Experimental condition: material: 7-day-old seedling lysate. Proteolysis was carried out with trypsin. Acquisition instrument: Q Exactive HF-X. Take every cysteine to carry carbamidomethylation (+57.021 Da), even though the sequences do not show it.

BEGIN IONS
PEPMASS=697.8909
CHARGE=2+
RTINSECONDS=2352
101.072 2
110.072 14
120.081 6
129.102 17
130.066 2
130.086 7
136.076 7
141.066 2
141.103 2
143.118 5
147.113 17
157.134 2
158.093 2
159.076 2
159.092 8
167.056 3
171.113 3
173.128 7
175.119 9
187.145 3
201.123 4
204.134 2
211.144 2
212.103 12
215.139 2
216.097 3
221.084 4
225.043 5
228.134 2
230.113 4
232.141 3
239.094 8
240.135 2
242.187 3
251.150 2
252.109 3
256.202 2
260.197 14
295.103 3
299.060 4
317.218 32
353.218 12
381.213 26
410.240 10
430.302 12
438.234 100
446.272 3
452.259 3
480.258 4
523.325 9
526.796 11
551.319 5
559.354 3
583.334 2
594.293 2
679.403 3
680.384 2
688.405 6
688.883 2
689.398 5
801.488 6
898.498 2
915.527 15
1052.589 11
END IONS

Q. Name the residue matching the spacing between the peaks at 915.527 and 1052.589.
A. For a gap of 137.062, the match is histidine (H), with residue mass 137.059.

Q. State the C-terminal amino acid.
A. Arginine, R.

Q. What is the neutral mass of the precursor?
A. A neutral mass of 1393.767 Da follows from (m/z − 1.00728) × 2.

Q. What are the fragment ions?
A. Imm-H at 110.072; b2-H2O at 141.066; y1-NH3 at 158.093; b2 at 159.076; y1 at 175.119; b3-H2O at 212.103; b3 at 230.113; y2 at 232.141; y4 at 446.272; a5 at 452.259; b5 at 480.258; y9++ at 526.796; y5 at 559.354; y10++ at 583.334; b6 at 594.293; y6 at 688.405; prec-H2O++ at 688.883; y7 at 801.488; y8-NH3 at 898.498; y8 at 915.527; y9 at 1052.589

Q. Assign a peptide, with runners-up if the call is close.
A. {"GTAIHNIEITLGR": "99%"}

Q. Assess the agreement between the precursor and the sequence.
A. With a calculated m/z of 697.8912, the error comes to -0.4 ppm.

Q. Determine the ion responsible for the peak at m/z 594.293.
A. The peak at m/z 594.293 comes from b6, that is, the first 6 residues (GTAIHN), charge 1+.

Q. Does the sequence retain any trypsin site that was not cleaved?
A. None present.